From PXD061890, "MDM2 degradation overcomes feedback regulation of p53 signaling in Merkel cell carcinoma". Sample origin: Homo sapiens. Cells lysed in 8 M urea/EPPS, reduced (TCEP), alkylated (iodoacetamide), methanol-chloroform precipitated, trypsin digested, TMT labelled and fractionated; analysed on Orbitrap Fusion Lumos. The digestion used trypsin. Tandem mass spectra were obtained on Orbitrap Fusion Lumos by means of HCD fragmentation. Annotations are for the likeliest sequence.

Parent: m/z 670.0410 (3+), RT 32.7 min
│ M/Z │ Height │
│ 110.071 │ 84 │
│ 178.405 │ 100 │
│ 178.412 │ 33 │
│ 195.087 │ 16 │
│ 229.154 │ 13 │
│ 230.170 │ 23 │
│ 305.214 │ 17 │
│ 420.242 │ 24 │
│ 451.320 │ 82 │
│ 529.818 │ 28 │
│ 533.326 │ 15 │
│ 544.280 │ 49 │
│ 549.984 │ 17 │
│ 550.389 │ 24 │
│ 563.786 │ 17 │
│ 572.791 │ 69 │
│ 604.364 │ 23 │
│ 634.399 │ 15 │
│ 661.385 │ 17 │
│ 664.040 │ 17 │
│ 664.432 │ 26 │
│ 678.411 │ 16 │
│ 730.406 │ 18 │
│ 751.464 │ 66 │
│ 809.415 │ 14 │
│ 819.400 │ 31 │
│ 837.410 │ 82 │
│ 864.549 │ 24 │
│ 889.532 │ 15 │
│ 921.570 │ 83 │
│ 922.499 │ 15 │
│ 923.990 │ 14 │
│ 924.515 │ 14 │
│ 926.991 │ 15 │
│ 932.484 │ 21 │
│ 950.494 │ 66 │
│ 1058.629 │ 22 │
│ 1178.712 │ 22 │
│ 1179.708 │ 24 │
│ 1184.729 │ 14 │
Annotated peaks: -
Match: none found
Neutral mass: 2007.101 Da